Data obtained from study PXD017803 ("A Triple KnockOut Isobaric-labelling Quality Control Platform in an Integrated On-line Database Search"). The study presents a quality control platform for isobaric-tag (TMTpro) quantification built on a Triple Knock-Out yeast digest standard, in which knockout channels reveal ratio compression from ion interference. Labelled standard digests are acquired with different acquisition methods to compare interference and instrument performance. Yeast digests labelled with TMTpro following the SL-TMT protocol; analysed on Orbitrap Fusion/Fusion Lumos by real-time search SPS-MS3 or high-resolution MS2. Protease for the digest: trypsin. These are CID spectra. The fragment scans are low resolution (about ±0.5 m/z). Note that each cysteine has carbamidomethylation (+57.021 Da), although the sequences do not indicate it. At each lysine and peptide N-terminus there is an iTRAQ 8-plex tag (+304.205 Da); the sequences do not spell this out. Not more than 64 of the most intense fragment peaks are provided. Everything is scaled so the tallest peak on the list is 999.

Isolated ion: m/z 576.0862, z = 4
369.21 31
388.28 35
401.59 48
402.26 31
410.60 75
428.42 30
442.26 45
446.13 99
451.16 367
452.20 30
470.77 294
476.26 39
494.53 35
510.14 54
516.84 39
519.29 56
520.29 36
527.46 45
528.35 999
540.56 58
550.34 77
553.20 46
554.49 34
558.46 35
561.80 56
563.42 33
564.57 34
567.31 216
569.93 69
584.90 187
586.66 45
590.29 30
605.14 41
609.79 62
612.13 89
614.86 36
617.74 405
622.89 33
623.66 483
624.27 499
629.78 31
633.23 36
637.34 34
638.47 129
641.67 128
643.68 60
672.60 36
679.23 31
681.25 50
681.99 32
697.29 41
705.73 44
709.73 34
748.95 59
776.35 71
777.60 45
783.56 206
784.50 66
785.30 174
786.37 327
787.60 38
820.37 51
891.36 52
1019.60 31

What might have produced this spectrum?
{"AVDTEAQNIDGKK": 0.99}

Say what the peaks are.
b6++ = 446.13, y1 = 451.16, y1 iso1 = 452.20, y3++ = 470.77, y4++ = 528.35, b8++ = 567.31, y5++ = 584.90, b3 = 590.29, b9++ = 624.27, y6++ = 641.67, b5 = 820.37, b6 = 891.36, b7 = 1019.60

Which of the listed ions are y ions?
y1, y3, y4, y5 and y6.

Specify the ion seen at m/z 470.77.
The peak at m/z 470.77 is the ion y3++, which here means the last 3 residues (GKK), charge 2+.